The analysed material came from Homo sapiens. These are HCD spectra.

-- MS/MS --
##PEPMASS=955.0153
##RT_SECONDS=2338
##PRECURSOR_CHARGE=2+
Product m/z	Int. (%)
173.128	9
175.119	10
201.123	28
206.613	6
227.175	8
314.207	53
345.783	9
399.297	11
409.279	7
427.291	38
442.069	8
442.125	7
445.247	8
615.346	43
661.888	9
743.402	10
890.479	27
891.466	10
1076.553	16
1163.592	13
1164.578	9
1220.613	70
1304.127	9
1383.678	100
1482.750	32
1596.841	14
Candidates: {"SLLLVYGSWFQPTIER": 0.99}
Calculated mass: 1908.0145 Da; Bonds covered: 11 of 15; Protein match: WD repeat-containing protein 43 (WDR43, Q15061); Residues: 346-361; Protein's organism: Homo sapiens
Fragment assignments: 173.128 -> a2, 175.119 -> y1, 201.123 -> b2, 227.175 -> internal-LL, 314.207 -> b3, 399.297 -> a4, 409.279 -> b4-18, 427.291 -> b4, 615.346 -> y5, 743.402 -> y6, 890.479 -> y7, 1076.553 -> y8, 1163.592 -> y9, 1220.613 -> y10, 1383.678 -> y11, 1482.750 -> y12